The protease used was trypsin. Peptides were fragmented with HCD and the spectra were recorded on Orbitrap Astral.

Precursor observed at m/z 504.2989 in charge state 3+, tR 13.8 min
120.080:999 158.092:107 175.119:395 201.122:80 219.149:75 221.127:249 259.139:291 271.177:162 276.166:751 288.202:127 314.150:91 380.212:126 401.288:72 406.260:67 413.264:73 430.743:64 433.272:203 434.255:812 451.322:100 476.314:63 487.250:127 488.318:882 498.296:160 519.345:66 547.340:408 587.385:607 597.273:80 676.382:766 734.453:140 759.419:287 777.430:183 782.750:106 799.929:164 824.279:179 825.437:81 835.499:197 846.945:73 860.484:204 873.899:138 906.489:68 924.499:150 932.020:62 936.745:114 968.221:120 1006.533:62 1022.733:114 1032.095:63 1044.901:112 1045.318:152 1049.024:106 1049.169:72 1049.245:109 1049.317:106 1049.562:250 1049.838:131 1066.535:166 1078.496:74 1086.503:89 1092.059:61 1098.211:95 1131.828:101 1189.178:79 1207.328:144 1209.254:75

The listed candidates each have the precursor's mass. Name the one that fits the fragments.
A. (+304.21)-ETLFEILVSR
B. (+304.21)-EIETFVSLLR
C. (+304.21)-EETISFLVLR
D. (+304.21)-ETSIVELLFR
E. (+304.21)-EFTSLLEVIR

(+304.21)-EIETFVSLLR, listed as B. Matched b and y ions per candidate: 4 for A, 12 for B, 5 for C, 2 for D and 3 for E.

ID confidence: 99%
Matched peaks: 120.080 is immonium F, 488.318 is y4, 434.255 is b1, 676.382 is b3, 587.385 is y5, 547.340 is b2, 175.119 is y1, 759.419 is b4-H2O, 835.499 is y7, 777.430 is b4, 271.177 is y2-NH3, 498.296 is p-H2O³⁺, 924.499 is b5, 734.453 is y6, 288.202 is y2, 158.092 is y1-NH3, 201.122 is internal-SL, 401.288 is y3, 906.489 is b5-H2O, 406.260 is a1, 519.345 is a2